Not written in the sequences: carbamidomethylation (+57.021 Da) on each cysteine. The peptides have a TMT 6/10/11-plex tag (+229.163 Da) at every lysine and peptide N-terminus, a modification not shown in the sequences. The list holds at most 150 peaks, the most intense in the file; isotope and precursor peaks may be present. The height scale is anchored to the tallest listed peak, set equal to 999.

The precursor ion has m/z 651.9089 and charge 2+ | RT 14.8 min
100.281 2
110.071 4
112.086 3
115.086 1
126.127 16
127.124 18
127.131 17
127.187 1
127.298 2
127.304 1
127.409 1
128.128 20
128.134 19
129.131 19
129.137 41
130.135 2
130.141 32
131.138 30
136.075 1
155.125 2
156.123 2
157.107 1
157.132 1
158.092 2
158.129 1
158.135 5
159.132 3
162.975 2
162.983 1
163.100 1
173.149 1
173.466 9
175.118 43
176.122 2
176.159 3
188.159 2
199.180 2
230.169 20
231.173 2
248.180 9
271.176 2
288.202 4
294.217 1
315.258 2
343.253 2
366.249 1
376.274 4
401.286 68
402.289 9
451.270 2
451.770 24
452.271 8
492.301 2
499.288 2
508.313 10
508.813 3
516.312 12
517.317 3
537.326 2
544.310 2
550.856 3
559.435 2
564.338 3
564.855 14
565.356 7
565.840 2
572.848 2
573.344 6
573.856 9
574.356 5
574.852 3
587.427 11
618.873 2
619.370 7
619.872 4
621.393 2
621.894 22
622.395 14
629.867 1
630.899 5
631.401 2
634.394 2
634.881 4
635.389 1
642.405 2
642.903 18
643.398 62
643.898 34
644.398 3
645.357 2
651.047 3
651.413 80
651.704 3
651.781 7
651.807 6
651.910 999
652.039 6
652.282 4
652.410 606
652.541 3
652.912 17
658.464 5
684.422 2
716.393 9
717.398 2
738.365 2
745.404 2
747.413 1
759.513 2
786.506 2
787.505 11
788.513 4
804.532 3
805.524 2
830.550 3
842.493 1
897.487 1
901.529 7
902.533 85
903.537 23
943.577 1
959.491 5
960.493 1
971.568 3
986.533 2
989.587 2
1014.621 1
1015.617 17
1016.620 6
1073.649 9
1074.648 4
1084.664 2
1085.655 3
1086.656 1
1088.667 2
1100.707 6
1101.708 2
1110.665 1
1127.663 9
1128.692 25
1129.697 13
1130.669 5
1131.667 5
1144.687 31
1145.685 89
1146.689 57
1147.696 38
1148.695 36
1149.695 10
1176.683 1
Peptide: KAEDLLR - confident, 99%
Formula: C52[13C]8H105N13[15N]2O16 | Calculated mass: 1301.8073 Da | Precursor error: -3.1 ppm | Intensity explained: 79% | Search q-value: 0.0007 | Protein: T-complex protein 1 subunit theta-like protein (CTHT_0026160, G0S6B5) | Taxon: Chaetomium thermophilum | Observed mass: 1301.803 Da
Labelled peaks:
175.118 y1
288.202 y2
401.286 y3
516.312 y4
645.357 y5
716.393 y6
587.427 b1
658.464 b2
787.505 b3
902.533 b4
451.770 b4 2+
1015.617 b5
508.313 b5 2+
1128.692 b6
564.855 b6 2+
157.107 y1-H2O
158.092 y1-NH3
271.176 y2-NH3
499.288 y4-NH3
559.435 a1
759.513 a3
1100.707 a6
642.903 precursor-H2O 2+
643.398 precursor-NH3 2+
651.910 precursor 2+
112.086 imm R-NH3
230.169 intact tag
126.127 tag reporter
127.124 tag reporter
127.131 tag reporter
128.128 tag reporter
128.134 tag reporter
129.131 tag reporter
129.137 tag reporter
130.135 tag reporter
130.141 tag reporter
131.138 tag reporter
176.122 y1 isotope
231.173 intact tag isotope
402.289 y3 isotope
452.271 b4 2+ isotope
508.813 b5 2+ isotope
517.317 y4 isotope
565.356 b6 2+ isotope
643.898 precursor-NH3 2+ isotope
644.398 precursor-NH3 2+ 2nd isotope
652.410 precursor 2+ isotope
652.912 precursor 2+ 2nd isotope
717.398 y6 isotope
788.513 b3 isotope
903.537 b4 isotope
1016.620 b5 isotope
1101.708 a6 isotope
1129.697 b6 isotope

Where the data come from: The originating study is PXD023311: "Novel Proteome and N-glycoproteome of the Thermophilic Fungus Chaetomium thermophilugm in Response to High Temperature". In terms of species, the sample is from Thermochaetoides thermophila. Sample conditions: strain: CGMCC 3.17990; material: mycelium; medium: CCM medium; time: 3 days growth; temperature: 30, 50 and 55 °C mixed in one TMT set; fraction: 5. Proteins were proteolysed with trypsin. Fragmentation: HCD; instrument: Q Exactive Plus.